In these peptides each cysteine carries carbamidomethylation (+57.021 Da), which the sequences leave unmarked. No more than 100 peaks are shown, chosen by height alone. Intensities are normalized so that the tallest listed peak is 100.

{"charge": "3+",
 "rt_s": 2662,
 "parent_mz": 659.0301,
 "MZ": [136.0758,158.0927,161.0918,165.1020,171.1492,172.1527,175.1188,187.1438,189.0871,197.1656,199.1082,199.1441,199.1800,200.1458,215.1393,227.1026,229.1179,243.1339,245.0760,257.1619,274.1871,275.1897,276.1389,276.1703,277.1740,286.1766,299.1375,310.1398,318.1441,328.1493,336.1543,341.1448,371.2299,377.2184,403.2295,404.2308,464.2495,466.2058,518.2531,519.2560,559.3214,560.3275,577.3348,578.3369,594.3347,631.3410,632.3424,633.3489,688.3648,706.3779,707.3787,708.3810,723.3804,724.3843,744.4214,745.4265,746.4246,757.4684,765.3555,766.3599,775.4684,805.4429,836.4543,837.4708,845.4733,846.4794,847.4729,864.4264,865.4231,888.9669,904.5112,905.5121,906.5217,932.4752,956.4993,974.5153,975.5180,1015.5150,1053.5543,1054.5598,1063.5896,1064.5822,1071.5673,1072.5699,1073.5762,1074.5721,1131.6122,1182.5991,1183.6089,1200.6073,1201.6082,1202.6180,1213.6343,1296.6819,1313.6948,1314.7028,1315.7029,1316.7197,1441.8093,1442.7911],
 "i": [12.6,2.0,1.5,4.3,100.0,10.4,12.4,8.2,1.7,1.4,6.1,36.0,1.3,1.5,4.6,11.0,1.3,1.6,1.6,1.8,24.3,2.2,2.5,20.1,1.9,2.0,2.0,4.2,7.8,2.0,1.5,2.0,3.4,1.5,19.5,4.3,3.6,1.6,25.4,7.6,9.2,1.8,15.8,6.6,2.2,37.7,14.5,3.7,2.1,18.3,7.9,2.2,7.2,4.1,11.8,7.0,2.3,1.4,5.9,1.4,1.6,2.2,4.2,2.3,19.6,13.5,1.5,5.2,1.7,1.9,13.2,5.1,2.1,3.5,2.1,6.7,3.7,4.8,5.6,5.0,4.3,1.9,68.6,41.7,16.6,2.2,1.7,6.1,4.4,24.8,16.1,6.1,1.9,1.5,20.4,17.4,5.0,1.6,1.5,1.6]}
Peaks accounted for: 175.1188 y1, 274.1871 y2, 403.2295 y3, 518.2531 y4, 631.3410 y5, 744.4214 y6, 845.4733 y7, 974.5153 y8, 1071.5673 y9, 1200.6073 y10, 1313.6948 y11, 888.9669 y15^2+, 199.1441 b2, 286.1766 b3, 775.4684 b7, 904.5112 b8, 158.0927 y1-NH3, 257.1619 y2-NH3, 956.4993 y8-H2O, 1053.5543 y9-H2O, 1182.5991 y10-H2O, 836.4543 y14-H2O^2+, 1213.6343 b11-H2O, 171.1492 a2, 161.0918 ST-CO internal, 187.1438 TL-CO internal, 189.0871 ST internal, 199.1082 EP-CO internal, 215.1393 TL internal, 227.1026 EP internal, 229.1179 LD internal, 243.1339 LE internal, 245.0760 DE internal, 276.1703 FK internal, 310.1398 PET-H2O internal, 318.1441 STF-H2O internal, 328.1493 PET internal, 336.1543 STF internal, 371.2299 KLE internal, 377.2184 TFK internal, 464.2495 STFK internal, 172.1527 a2 13C, 200.1458 b2 13C, 275.1897 y2 13C, 277.1740 FK internal 13C, 404.2308 y3 13C, 519.2560 y4 13C, 632.3424 y5 13C, 633.3489 y5 13C2, 745.4265 y6 13C, 746.4246 y6 13C2, 846.4794 y7 13C, 905.5121 b8 13C, 906.5217 b8 13C2, 975.5180 y8 13C, 1054.5598 y9-H2O 13C, 1072.5699 y9 13C, 1073.5762 y9 13C2, 1074.5721 y9 13C3, 1183.6089 y10-H2O 13C, 1201.6082 y10 13C, 1202.6180 y10 13C2, 1314.7028 y11 13C, 1315.7029 y11 13C2
Call: VVSTFKLEPETLLDEVR
Assignment confidence: firm
Modified residues: none; Monoisotopic mass: 1974.0674 Da; Backbone bonds with an ion: 13 of 16; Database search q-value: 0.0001; Protein's organism: Helicobacter pylori; Neutral mass: 1974.068 Da; Order taken from the database: T4-K6

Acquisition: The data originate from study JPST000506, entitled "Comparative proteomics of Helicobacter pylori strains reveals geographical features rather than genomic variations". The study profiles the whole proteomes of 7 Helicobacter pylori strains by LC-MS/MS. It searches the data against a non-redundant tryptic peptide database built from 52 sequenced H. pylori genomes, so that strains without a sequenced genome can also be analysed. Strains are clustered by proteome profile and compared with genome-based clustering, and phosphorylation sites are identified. Cleaved with trypsin.